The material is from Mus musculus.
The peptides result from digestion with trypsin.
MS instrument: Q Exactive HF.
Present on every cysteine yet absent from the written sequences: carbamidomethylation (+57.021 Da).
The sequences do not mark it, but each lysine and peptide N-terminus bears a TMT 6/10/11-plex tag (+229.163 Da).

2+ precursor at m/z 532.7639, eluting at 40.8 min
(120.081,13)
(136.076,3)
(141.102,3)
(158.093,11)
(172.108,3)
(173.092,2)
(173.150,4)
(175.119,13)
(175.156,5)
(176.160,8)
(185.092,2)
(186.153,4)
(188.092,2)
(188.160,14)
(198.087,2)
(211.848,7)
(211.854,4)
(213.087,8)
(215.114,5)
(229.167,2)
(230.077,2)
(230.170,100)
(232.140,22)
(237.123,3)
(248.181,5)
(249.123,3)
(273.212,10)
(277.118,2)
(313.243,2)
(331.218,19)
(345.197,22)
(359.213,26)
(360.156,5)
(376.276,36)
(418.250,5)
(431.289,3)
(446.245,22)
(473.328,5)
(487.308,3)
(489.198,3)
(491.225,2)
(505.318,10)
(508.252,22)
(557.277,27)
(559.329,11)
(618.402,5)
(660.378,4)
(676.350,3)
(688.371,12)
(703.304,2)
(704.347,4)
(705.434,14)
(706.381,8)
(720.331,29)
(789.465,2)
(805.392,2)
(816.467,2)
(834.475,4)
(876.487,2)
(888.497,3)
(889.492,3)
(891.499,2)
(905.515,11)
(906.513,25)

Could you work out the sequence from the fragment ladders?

The precursor's neutral mass is 1063.513 Da, given m/z 532.7639 and charge 2+.

The y-ion series, read from the C-terminus, with a start of 19.018 (water plus a proton):
y1 175.119: +156.101 = R
y2 232.140: +57.021 = G
y4 508.252: +276.112 = a gap that fits E + F (order open)
y6 720.331: +212.079 = a gap that fits D + P (order open)
The last y ion falls 344.19 short of MH+, which corresponds to D with the terminal +229.16

b ladder, read from the N-terminal end, beginning with a proton (1.007):
b1 345.197: +344.190 = D with the terminal +229.16
b3 557.277: +212.080 = a gap that fits D + P (order open)
b4 704.347: +147.070 = F
Remaining mass between the last b ion and MH+ - H2O: 342.16 = a gap that fits R + W (order open)

From b 704.347, y 232.140 and the neutral mass: 129.04 = E

These steps get as far as D[gap 212.080]FEGR, leaving the gaps open.

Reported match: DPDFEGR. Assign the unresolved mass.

PD weighs 212.080, for the gap of 212.080.
Total: 1063.514 Da calculated, 1063.513 Da from the precursor.

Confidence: 98%
Peak labels: 120.081 (Imm-F), 158.093 (y1-NH3), 175.119 (y1), 215.114 (y2-NH3), 230.170 (tag ion), 232.140 (y2), 345.197 (b1), 360.156 (internal PDF), 489.198 (internal PDFE), 491.225 (y4-NH3), 508.252 (y4), 557.277 (b3), 676.350 (a4), 703.304 (y6-NH3), 704.347 (b4), 720.331 (y6)